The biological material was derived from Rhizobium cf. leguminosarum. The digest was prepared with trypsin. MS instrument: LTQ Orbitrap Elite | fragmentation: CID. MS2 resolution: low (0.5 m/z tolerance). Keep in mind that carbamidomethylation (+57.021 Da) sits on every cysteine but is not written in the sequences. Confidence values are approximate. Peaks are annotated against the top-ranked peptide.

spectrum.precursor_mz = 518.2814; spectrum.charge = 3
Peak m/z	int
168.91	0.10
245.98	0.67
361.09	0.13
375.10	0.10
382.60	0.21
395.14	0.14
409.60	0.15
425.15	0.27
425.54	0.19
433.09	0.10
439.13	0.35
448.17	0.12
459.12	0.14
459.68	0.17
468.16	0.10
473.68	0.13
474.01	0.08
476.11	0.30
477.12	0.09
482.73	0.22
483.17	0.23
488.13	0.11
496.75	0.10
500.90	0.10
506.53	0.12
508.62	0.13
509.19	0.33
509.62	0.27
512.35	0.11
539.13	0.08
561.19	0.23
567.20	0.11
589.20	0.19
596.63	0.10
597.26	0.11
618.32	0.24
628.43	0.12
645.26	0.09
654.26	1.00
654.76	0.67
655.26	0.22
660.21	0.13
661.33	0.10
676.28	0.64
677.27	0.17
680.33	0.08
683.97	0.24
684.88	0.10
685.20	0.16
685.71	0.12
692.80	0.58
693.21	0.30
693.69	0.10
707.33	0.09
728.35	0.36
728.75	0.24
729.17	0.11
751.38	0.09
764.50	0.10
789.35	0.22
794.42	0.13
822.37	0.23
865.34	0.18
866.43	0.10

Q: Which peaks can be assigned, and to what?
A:
* 245.98 = y2 +AR
* 361.09 = y3 +D
* 476.11 = y4 +D
* 589.20 = y5 +L
* 676.28 = y6 +S
* 789.35 = y7 +L
* 395.14 = y7 2+
* 628.43 = y12 2+
* 692.80 = y13 2+ +E
* 728.35 = y14 2+ +A
* 483.17 = b5
* 382.60 = b8 2+ +PAL
* 439.13 = b9 2+ +L
* 482.73 = b10 2+ +S
* 654.26 = b13 2+ +LDD
* 459.12 = y4-NH3
* 477.12 = y4 iso1
* 677.27 = y6 iso1

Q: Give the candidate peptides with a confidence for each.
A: PAEGKPALLSLDDAR
How sure: firm
Next best: none

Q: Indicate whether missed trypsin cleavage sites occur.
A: Missed sites: 0.

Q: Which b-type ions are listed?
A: b5, b8, b9, b10 and b13.